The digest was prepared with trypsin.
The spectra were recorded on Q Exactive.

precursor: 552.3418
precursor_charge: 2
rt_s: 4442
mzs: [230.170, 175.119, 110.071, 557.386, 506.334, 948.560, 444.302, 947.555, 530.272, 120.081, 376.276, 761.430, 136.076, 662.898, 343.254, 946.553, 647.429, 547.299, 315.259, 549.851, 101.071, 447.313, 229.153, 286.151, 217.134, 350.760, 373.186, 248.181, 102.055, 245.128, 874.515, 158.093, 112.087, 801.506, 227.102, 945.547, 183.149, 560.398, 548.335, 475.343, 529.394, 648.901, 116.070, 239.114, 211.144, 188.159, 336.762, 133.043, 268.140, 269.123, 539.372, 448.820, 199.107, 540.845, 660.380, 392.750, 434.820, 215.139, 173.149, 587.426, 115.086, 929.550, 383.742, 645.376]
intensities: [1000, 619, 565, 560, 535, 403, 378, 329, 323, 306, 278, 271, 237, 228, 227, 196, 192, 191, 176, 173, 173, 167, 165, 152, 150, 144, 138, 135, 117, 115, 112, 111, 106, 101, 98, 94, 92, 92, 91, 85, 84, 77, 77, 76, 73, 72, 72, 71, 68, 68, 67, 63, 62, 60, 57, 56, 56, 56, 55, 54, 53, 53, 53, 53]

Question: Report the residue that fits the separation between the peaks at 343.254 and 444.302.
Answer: The gap comes to 101.048. The residue that fits is threonine (T), residue mass 101.048.

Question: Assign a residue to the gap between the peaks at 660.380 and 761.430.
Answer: Gap of 101.050 observed, consistent with residue mass 101.048 for threonine (T).

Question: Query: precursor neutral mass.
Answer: The expression (m/z − 1.00728) × 2 evaluates to 1102.669 Da.

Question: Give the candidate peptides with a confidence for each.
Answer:
1) [TMT6plex]-ITIPFQR, 0.98

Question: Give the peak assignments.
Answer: {"175.119": "y1", "547.299": "y4", "660.380": "y5", "761.430": "y6", "343.254": "b1", "444.302": "b2", "557.386": "b3", "801.506": "b5", "158.093": "y1-NH3", "286.151": "y2-NH3", "530.272": "y4-NH3", "539.372": "b3-H2O", "315.259": "a1", "529.394": "a3", "373.186": "internal PFQ", "101.071": "Imm-Q", "112.087": "Imm-R-NH3", "120.081": "Imm-F", "230.170": "intact tag"}

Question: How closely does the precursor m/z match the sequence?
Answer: Referenced to the computed m/z of 552.3424, the error is -1.0 ppm.

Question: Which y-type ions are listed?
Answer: y1, y4, y5 and y6.

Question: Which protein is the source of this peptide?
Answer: Apolipoprotein B (APOB, A0A8I3S4D1), residues 2298 to 2304.

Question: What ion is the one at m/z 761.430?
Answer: At m/z 761.430 the ion is y6, which denotes the last 6 residues (TIPFQR), charge 1+.